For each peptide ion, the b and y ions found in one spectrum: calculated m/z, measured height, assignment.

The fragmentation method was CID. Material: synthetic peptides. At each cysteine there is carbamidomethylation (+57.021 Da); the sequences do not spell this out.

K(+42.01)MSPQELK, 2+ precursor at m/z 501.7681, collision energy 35
147.11  3 [y1] | 243.62  3 [b4^2] | 260.20  12 [y2] | 302.15  33 [b2] | 372.17  2 [b6^2] | 389.24  26 [y3] | 416.72  6 [y7^2] | 428.72  1 [b7^2] | 486.24  3 [b4] | 517.30  2 [y4]
614.35  31 [y5] | 701.38  100 [y6] | 743.34  11 [b6] | 832.42  8 [y7] | 856.42  14 [b7]

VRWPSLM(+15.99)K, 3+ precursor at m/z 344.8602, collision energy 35
128.59  29 [b2^2] | 256.18  100 [b2] | 294.15  14 [y2] | 296.16  29 [y5^2] | 313.67  57 [b5^2] | 389.20  14 [y6^2] | 407.23  57 [y3] | 442.26  29 [b3] | 443.73  14 [b7^2] | 467.25  43 [y7^2]
494.26  29 [y4]

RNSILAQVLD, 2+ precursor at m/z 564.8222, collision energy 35
247.13  12 [y2] | 346.20  5 [y3] | 392.23  3 [b7^2] | 441.76  67 [b8^2] | 471.27  8 [b4] | 474.26  8 [y4] | 498.30  100 [b9^2] | 545.29  5 [y5] | 584.35  9 [b5] | 655.39  10 [b6]
658.38  5 [y6] | 783.45  21 [b7] | 882.52  48 [b8]

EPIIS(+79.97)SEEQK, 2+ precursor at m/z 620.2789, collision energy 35
227.10  3 [b2] | 275.17  7 [y2] | 404.21  7 [y3] | 450.69  9 [y7^2] | 453.27  3 [b4] | 507.23  19 [y8^2] | 533.26  4 [y4] | 555.76  11 [y9^2] | 787.29  100 [y6] | 900.37  32 [y7]
965.39  3 [b8] | 1013.46  3 [y8] | 1093.44  2 [b9] | 1110.51  2 [y9]

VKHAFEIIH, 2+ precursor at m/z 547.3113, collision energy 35
156.08  3 [y1] | 228.17  12 [b2] | 269.16  3 [y2] | 365.23  7 [b3] | 382.24  3 [y3] | 433.73  100 [y7^2] | 436.27  5 [b4] | 469.78  2 [b8^2] | 497.78  11 [y8^2] | 511.29  6 [y4]
583.34  3 [b5] | 658.36  16 [y5] | 712.38  8 [b6] | 729.39  26 [y6] | 825.46  5 [b7] | 866.45  60 [y7] | 938.55  25 [b8]

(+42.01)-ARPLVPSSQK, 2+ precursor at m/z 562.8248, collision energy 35
270.16  17 [b2] | 275.17  2 [y2] | 362.20  7 [y3] | 382.23  3 [b7^2] | 428.25  4 [y8^2] | 449.24  4 [y4] | 480.29  11 [b4] | 546.29  71 [y5] | 579.36  100 [b5] | 645.36  6 [y6]
758.44  1 [y7] | 763.45  11 [b7] | 850.48  18 [b8] | 855.49  25 [y8] | 978.54  26 [b9]

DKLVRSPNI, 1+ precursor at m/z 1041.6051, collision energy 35
456.28  1 [b4] | 612.38  8 [b5] | 699.41  5 [b6] | 796.47  3 [b7] | 798.48  2 [y7] | 910.51  5 [b8] | 926.58  100 [y8]

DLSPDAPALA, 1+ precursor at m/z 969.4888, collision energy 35
371.23  24 [y4] | 442.27  4 [y5] | 599.27  20 [b6] | 654.35  55 [y7] | 696.32  2 [b7] | 741.38  27 [y8] | 767.36  16 [b8] | 854.46  2 [y9] | 880.44  100 [b9]

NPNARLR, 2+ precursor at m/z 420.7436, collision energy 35
175.12  55 [y1] | 212.10  16 [b2] | 258.17  6 [y4^2] | 277.15  2 [b5^2] | 288.20  22 [y2] | 315.20  33 [y5^2] | 326.15  5 [b3] | 333.69  20 [b6^2] | 363.72  100 [y6^2] | 397.18  5 [b4]
444.30  8 [y3] | 515.34  18 [y4] | 553.28  26 [b5] | 629.38  10 [y5] | 666.37  38 [b6] | 726.44  2 [y6]

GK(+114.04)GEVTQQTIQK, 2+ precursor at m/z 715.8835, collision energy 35
275.17  11 [y2] | 300.17  18 [b2] | 357.19  5 [b3] | 388.26  9 [y3] | 471.74  1 [b8^2] | 486.23  15 [b4] | 489.30  26 [y4] | 522.26  1 [b9^2] | 578.80  1 [b10^2] | 585.30  35 [b5]
617.36  22 [y5] | 642.83  3 [b11^2] | 686.35  14 [b6] | 687.37  21 [y11^2] | 745.42  21 [y6] | 814.41  16 [b7] | 846.47  71 [y7] | 942.46  17 [b8] | 945.54  43 [y8] | 1043.51  11 [b9]
1074.58  15 [y9] | 1131.60  100 [y10] | 1156.60  28 [b10] | 1284.65  15 [b11]

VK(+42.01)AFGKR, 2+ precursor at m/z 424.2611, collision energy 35
175.12  5 [y1] | 244.65  1 [b4^2] | 270.18  38 [b2] | 289.67  3 [y5^2] | 303.21  1 [y2] | 337.21  2 [b6^2] | 341.22  14 [b3] | 360.24  11 [y3] | 374.73  31 [y6^2] | 488.29  3 [b4]
507.30  22 [y4] | 545.31  2 [b5] | 578.34  100 [y5] | 673.40  1 [b6] | 748.45  3 [y6]

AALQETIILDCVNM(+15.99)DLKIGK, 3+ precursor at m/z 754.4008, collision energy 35
256.17  4 [b3] | 384.22  4 [b4] | 467.75  2 [y8^2] | 513.27  4 [b5] | 558.40  1 [y5] | 597.30  4 [y10^2] | 614.31  3 [b6] | 654.82  6 [y11^2] | 673.42  5 [y6] | 711.36  13 [y12^2]
727.40  7 [b7] | 767.90  24 [y13^2] | 824.44  20 [y14^2] | 840.48  2 [b8] | 874.97  50 [y15^2] | 939.49  100 [y16^2] | 953.57  10 [b9] | 972.99  1 [b17^2] | 1003.52  91 [y17^2] | 1060.06  39 [y18^2]
1068.59  1 [b10] | 1095.58  2 [y19^2] | 1193.60  1 [y10]

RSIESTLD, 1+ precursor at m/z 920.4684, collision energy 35
357.22  4 [b3] | 486.27  39 [b4] | 564.25  1 [y5] | 573.30  4 [b5] | 674.35  21 [b6] | 677.34  2 [y6] | 787.43  100 [b7]

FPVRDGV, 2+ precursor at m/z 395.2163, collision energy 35
245.13  11 [b2] | 308.17  1 [b5^2] | 321.68  100 [y6^2] | 336.68  2 [b6^2] | 344.20  2 [b3] | 446.24  9 [y4] | 500.30  2 [b4] | 545.30  48 [y5] | 615.32  1 [b5] | 642.36  32 [y6]
672.35  4 [b6]